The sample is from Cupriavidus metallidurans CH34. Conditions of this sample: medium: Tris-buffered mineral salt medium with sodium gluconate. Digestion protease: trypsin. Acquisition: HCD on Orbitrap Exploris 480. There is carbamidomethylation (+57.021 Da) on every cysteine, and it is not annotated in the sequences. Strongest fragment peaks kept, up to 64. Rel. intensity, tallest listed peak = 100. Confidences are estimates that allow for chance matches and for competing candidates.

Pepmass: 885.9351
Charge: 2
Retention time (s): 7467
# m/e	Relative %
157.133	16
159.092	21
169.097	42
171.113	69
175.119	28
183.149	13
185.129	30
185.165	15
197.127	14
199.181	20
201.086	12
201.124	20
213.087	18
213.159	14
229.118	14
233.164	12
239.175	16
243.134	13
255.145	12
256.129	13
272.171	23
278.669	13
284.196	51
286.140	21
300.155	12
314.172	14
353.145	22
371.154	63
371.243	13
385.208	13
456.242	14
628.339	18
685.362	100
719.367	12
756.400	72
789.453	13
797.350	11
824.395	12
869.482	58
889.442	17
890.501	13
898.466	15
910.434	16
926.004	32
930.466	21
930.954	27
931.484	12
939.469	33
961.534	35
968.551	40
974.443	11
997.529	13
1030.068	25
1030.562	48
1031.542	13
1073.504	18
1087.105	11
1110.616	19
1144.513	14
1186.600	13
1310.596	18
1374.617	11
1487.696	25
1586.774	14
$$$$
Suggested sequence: VALLDGEVIDSMFM(ox)SK
Probability correct: 65%
Runners-up: VALLDGEVIDSM(ox)FMSK (25%)
Ions assigned, assuming the first:
171.113 b2
284.196 b3
797.350 y7-64
974.443 y8
1073.504 y9
1310.596 y12-64
1374.617 y12
1487.696 y13